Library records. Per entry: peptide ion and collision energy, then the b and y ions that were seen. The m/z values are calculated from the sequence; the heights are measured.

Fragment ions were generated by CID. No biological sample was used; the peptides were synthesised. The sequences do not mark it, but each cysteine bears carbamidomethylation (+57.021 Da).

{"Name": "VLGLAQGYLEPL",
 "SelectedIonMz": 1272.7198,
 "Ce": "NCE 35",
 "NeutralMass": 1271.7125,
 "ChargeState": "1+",
 "peaks": [[582.361, 1, "b6"], [639.382, 1, "b7"], [802.446, 7, "b8"], [819.425, 3, "y7"], [890.462, 2, "y8"], [915.530, 12, "b9"], [1044.572, 100, "b10"], [1060.567, 2, "y10"], [1141.625, 3, "b11"]]}

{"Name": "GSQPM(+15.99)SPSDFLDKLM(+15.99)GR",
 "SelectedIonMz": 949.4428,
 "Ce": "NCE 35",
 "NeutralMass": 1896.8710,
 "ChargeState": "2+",
 "peaks": [[379.176, 3, "y3"], [492.260, 5, "y4"], [517.208, 1, "b5"], [604.240, 4, "b6"], [620.355, 23, "y5"], [647.827, 1, "y11^2"], [691.343, 2, "y12^2"], [701.292, 1, "b7"], [735.382, 5, "y6"], [760.359, 1, "b14^2"], [764.860, 2, "y13^2"], [788.324, 2, "b8"], [813.387, 100, "y14^2"], [848.466, 4, "y7"], [877.416, 6, "y15^2"], [903.351, 15, "b9"], [920.932, 5, "y16^2"], [995.534, 22, "y8"], [1050.420, 1, "b10"], [1110.561, 4, "y9"], [1163.504, 2, "b11"], [1197.593, 2, "y10"], [1278.531, 10, "b12"], [1294.646, 19, "y11"], [1381.678, 8, "y12"], [1406.626, 2, "b13"], [1519.710, 4, "b14"], [1625.766, 4, "y14"], [1666.745, 2, "b15"], [1723.767, 1, "b16"]]}

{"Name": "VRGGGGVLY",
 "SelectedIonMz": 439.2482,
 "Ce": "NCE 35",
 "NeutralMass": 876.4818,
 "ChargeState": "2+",
 "peaks": [[182.081, 47, "y1"], [292.169, 2, "b7^2"], [295.165, 28, "y2"], [348.711, 28, "b8^2"], [484.263, 1, "b6"], [583.331, 48, "b7"], [622.320, 1, "y7"], [696.415, 100, "b8"]]}

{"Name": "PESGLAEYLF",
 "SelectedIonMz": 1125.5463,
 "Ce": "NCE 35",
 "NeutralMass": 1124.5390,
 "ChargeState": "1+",
 "peaks": [[371.156, 1, "b4"], [442.234, 1, "y3"], [484.240, 6, "b5"], [555.277, 16, "b6"], [684.320, 28, "b7"], [847.383, 58, "b8"], [899.451, 7, "y8"], [960.467, 100, "b9"], [1028.494, 1, "y9"]]}

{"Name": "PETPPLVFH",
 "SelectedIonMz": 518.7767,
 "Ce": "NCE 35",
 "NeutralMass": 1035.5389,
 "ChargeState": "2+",
 "peaks": [[156.077, 5, "y1"], [227.103, 43, "b2"], [258.152, 1, "y4^2"], [303.145, 16, "y2"], [306.679, 3, "y5^2"], [328.150, 50, "b3"], [355.205, 7, "y6^2"], [402.214, 9, "y3"], [405.729, 11, "y7^2"], [425.203, 2, "b4"], [470.250, 4, "y8^2"], [612.350, 18, "y5"], [635.340, 6, "b6"], [709.403, 100, "y6"], [734.408, 14, "b7"], [810.451, 92, "y7"], [881.477, 16, "b8"], [939.493, 6, "y8"]]}

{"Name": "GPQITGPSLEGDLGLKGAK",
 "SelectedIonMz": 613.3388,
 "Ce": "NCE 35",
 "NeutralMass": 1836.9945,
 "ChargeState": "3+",
 "peaks": [[283.140, 7, "b3"], [343.732, 1, "y7^2"], [396.224, 9, "b4"], [429.756, 1, "y9^2"], [494.277, 1, "y10^2"], [497.272, 14, "b5"], [550.819, 3, "y11^2"], [554.293, 4, "b6"], [573.372, 2, "y6"], [594.335, 8, "y12^2"], [642.862, 18, "y13^2"], [671.372, 40, "y14^2"], [686.456, 3, "y7"], [721.896, 100, "y15^2"], [778.438, 65, "y16^2"], [842.467, 23, "y17^2"], [858.504, 2, "y9"]]}

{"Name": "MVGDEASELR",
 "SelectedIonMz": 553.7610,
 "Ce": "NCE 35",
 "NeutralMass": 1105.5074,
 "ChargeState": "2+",
 "peaks": [[175.119, 1, "y1"], [231.116, 14, "b2"], [288.138, 8, "b3"], [403.165, 6, "b4"], [417.246, 4, "y3"], [438.707, 1, "y8^2"], [488.241, 6, "y9^2"], [504.278, 14, "y4"], [532.207, 6, "b5"], [575.315, 16, "y5"], [603.244, 3, "b6"], [704.357, 11, "y6"], [819.319, 8, "b8"], [876.406, 100, "y8"], [932.403, 2, "b9"], [975.474, 7, "y9"]]}

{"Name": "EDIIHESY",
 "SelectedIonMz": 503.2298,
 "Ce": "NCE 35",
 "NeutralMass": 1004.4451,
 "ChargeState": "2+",
 "peaks": [[182.081, 100, "y1"], [245.077, 6, "b2"], [269.113, 15, "y2"], [358.161, 6, "b3"], [381.195, 15, "y6^2"], [398.156, 19, "y3"], [412.693, 27, "b7^2"], [438.709, 4, "y7^2"], [471.245, 13, "b4"], [535.215, 67, "y4"], [608.304, 3, "b5"], [648.299, 36, "y5"], [737.346, 3, "b6"], [761.383, 13, "y6"], [824.378, 36, "b7"], [876.410, 6, "y7"]]}

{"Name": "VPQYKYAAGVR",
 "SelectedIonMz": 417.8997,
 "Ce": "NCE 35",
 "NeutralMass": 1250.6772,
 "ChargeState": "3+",
 "peaks": [[197.128, 5, "b2"], [318.677, 9, "y6^2"], [331.209, 18, "y3"], [390.208, 9, "b6^2"], [402.246, 27, "y4"], [461.245, 5, "b8^2"], [464.256, 23, "y8^2"], [473.283, 14, "y5"], [528.285, 32, "y9^2"], [576.812, 100, "y10^2"], [616.345, 9, "b5"], [636.346, 5, "y6"]]}

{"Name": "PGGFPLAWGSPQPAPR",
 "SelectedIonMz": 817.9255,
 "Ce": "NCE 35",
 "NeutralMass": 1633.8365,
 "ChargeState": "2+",
 "peaks": [[272.172, 6, "y2"], [343.209, 2, "y3"], [359.171, 18, "b4"], [440.262, 20, "y4"], [456.224, 5, "b5"], [498.257, 3, "y9^2"], [533.775, 2, "y10^2"], [568.320, 2, "y5"], [569.308, 16, "b6"], [590.317, 2, "y11^2"], [638.844, 32, "y12^2"], [640.345, 33, "b7"], [665.373, 42, "y6"], [712.378, 8, "y13^2"], [740.888, 3, "y14^2"], [752.405, 27, "y7"], [769.399, 3, "y15^2"], [809.426, 91, "y8"], [826.425, 14, "b8"], [883.446, 11, "b9"], [970.478, 15, "b10"], [995.506, 81, "y9"], [1066.543, 41, "y10"], [1067.531, 13, "b11"], [1179.627, 14, "y11"], [1195.589, 12, "b12"], [1276.680, 100, "y12"], [1292.642, 3, "b13"], [1363.679, 8, "b14"], [1460.732, 1, "b15"]]}

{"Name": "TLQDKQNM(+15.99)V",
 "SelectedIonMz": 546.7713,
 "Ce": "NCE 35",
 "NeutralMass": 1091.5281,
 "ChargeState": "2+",
 "peaks": [[215.139, 11, "b2"], [265.122, 5, "y2"], [343.198, 10, "b3"], [375.676, 1, "y6^2"], [379.165, 4, "y3"], [439.705, 100, "y7^2"], [458.225, 5, "b4"], [488.232, 93, "b8^2"], [496.247, 11, "y8^2"], [507.223, 18, "y4"], [635.318, 5, "y5"], [714.378, 3, "b6"], [750.345, 23, "y6"], [828.421, 13, "b7"], [878.404, 24, "y7"]]}

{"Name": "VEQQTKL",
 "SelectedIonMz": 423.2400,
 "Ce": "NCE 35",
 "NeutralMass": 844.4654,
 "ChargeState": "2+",
 "peaks": [[132.102, 15, "y1"], [229.118, 56, "b2"], [245.155, 19, "y4^2"], [260.197, 11, "y2"], [309.184, 7, "y5^2"], [357.177, 93, "b3"], [361.245, 11, "y3"], [373.706, 41, "y6^2"], [485.235, 11, "b4"], [489.303, 15, "y4"], [586.283, 33, "b5"], [617.362, 100, "y5"], [714.378, 59, "b6"], [746.404, 15, "y6"]]}

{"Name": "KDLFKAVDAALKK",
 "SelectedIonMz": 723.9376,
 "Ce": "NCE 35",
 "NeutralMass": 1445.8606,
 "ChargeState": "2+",
 "peaks": [[244.129, 14, "b2"], [275.208, 11, "y2"], [357.213, 14, "b3"], [388.292, 8, "y3"], [401.745, 3, "b7^2"], [459.329, 8, "y4"], [472.300, 8, "y9^2"], [504.282, 25, "b4"], [530.366, 89, "y5"], [545.835, 8, "y10^2"], [586.837, 11, "b11^2"], [602.377, 25, "y11^2"], [632.377, 44, "b5"], [645.393, 33, "y6"], [650.885, 33, "b12^2"], [659.890, 78, "y12^2"], [703.414, 42, "b6"], [744.461, 31, "y7"], [802.482, 22, "b7"], [815.499, 92, "y8"], [917.509, 89, "b8"], [943.594, 61, "y9"], [988.546, 11, "b9"], [1059.583, 33, "b10"], [1090.662, 25, "y10"], [1172.667, 100, "b11"], [1203.746, 22, "y11"], [1300.762, 14, "b12"], [1318.773, 8, "y12"]]}